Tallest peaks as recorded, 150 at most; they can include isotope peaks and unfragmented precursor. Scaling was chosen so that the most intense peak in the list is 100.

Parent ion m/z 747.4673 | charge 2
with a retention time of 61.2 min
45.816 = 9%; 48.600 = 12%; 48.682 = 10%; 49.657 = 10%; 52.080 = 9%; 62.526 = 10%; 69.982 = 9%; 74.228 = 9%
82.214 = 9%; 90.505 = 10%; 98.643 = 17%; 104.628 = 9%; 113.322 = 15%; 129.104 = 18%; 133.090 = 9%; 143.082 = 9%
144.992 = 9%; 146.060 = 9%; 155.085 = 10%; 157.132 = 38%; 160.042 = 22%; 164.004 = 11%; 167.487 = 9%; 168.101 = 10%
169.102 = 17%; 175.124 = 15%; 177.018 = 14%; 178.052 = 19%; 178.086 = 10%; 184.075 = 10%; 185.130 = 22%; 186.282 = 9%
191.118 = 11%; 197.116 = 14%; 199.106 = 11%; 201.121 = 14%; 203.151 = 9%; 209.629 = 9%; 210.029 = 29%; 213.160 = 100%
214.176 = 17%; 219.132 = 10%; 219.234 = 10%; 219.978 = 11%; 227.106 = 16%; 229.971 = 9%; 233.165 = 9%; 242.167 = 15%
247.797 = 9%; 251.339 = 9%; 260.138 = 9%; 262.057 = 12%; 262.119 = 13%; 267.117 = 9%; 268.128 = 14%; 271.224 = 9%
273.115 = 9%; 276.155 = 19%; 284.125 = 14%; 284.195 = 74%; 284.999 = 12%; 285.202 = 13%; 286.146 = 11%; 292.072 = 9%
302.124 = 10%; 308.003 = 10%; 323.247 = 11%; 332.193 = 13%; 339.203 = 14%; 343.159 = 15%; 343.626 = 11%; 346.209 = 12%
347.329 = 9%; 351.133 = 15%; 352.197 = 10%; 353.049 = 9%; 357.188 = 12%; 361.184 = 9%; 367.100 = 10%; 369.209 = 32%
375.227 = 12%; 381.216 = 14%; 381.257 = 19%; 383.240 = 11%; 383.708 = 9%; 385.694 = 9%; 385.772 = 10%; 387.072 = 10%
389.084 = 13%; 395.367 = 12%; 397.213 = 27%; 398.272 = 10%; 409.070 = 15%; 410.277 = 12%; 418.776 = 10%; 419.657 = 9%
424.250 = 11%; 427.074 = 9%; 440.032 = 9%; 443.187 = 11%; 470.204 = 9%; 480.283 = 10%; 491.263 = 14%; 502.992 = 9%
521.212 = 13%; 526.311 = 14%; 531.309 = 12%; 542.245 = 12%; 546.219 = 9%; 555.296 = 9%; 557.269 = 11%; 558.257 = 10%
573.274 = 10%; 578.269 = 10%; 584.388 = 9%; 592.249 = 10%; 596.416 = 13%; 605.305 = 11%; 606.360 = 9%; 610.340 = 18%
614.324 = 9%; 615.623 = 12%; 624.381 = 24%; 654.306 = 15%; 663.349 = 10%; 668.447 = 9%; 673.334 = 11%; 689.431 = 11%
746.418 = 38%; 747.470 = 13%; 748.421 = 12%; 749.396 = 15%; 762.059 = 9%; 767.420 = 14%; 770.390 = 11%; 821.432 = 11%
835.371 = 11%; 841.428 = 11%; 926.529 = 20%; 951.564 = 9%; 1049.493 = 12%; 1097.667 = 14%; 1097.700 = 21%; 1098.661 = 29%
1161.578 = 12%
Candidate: VLAIPEGLKVVVEK
Certainty: 90%
Competing matches: none close
Molecular formula: C70H124N16O19; Monoisotopic mass: 1492.9229 Da; Cleavages seen: 5 of 13; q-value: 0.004; From protein: Large ribosomal subunit protein uL6 alpha-beta domain-containing protein (CHLRE_09g415950v5, A8J503); Position in protein: 139-152
Peak labels: y1-H2O (129.104), b2 (213.160), y2 (276.155), b3 (284.195), b3 isotope (285.202), y3 (375.227), y13-NH3 2+ (689.431), precursor 2+ (747.470), y10 (1097.667)

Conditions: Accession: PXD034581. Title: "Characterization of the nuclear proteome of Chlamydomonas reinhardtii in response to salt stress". Sampled organism(s): Chlamydomonas reinhardtii. Sample conditions: strain: CC-503 cw92 mt+; material: cells; extract: nuclear proteins; medium: TAP medium; time: 24 h. The sample was digested using trypsin. Data were collected on maXis.